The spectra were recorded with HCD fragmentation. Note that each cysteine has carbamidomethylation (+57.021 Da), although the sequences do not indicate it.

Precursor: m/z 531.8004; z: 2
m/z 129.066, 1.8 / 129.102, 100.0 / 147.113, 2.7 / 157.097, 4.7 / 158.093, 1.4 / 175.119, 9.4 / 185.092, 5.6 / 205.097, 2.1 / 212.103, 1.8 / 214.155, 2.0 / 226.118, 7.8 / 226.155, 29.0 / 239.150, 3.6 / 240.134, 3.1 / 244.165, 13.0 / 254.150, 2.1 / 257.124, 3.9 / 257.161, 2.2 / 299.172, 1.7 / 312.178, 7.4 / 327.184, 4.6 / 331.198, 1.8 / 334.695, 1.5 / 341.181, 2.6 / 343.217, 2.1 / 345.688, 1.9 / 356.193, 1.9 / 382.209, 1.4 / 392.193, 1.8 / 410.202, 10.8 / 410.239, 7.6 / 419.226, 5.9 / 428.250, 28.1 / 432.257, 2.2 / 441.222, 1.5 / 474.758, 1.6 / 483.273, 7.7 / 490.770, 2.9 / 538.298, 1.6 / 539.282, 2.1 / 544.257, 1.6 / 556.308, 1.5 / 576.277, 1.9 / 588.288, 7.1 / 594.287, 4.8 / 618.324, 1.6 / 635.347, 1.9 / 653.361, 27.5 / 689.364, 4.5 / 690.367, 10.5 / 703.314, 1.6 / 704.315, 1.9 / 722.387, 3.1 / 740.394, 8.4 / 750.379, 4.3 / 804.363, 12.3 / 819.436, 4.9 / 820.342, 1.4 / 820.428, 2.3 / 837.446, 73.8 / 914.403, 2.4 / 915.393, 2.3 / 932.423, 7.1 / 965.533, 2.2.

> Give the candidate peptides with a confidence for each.
PKPSPQPSPK
Est. probability: 99%
Next best: none found

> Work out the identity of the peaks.
129.102	y1-H2O+
837.446	y8+
226.155	b2+
428.250	y4+
653.361	y6+
244.165	y2+
410.202	internal PSPQ
740.394	y7+
226.118	internal PQ
483.273	y9++
410.239	b4+
419.226	y8++
185.092	internal PS
819.436	b8+
594.287	internal PSPQPS
157.097	internal PS-CO
327.184	y6++
722.387	y7-H2O+
147.113	y1+
965.533	y9+
254.150	b5++
539.282	y5-NH3+
635.347	b6+
331.198	y3+
618.324	b6-NH3+
474.758	y9-NH3++
538.298	y5-H2O+
556.308	y5+

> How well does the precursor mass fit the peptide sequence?
Against the calculated m/z of 531.8007, the error is -0.7 ppm.

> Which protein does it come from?
Leiomodin-1 (LMOD1, P29536), residues 509 to 518.

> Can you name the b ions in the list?
b2, b4, b5, b6 and b8.